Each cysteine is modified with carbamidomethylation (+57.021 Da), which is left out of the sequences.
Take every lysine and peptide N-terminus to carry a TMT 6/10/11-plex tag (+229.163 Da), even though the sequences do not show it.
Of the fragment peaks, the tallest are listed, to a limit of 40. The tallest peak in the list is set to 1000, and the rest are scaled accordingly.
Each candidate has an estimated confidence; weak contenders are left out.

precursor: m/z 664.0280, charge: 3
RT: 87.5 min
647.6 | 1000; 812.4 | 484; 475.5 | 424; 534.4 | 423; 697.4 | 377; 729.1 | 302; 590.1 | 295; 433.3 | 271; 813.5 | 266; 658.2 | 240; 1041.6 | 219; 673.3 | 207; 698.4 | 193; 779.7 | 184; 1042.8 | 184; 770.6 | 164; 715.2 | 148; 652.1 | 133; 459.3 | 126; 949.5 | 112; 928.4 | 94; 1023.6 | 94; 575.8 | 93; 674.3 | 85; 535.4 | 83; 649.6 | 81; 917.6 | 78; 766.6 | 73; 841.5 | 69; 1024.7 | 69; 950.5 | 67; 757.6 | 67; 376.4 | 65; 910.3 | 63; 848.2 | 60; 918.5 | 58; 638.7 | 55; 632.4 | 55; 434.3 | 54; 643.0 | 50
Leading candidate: NDLTPASLHDYTGK (0.99)
Calculated monoisotopic mass: 1989.0573 Da; Matched intensity: 84%; Cleavages seen: 10 of 13; Protein: Thiol peroxidase (PAPYR_3549, A0ABQ8UNY7); Taxon: Paratrimastix pyriformis; Order taken from the database: N1-D2, L3-T4, P5-A6
Annotation: y1 = 376.4; y2 = 433.3; y3 = 534.4; y4 = 697.4; y5 = 812.4; y6 = 949.5; y6^2+ = 475.5; y12^2+ = 766.6; b2 = 459.3; b4 = 673.3; b6 = 841.5; b7 = 928.4; b8 = 1041.6; b9^2+ = 590.1; b10^2+ = 647.6; b11^2+ = 729.1; b12^2+ = 779.7; y12-H2O^2+ = 757.6; b8-H2O = 1023.6; b12-H2O^2+ or b5 = 770.6; prec-H2O^3+ = 658.2; y2 isotope = 434.3; y3 isotope = 535.4; b4 isotope = 674.3; y4 isotope = 698.4; y6 isotope = 950.5; b8-H2O isotope = 1024.7; b8 isotope = 1042.8

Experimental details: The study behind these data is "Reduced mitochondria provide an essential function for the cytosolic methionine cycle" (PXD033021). Organism: Paratrimastix pyriformis. The study maps the subcellular proteome of the free-living anaerobic flagellate Paratrimastix pyriformis, which has reduced mitochondria, using LOPIT. Differential centrifugation fractions were TMT-labelled, pooled into one multiplex and split into high-pH reversed-phase fractions, to assign proteins to organelles including those of one-carbon folate metabolism. Conditions of this sample: material: cells; tmt channels: differential centrifugation subcellular fractions (LOPIT). Protease for the digest: trypsin. Mass spectrometer: Orbitrap Fusion. Fragmentation method: CID. Fragment masses are of low resolution, good to about 0.5 m/z.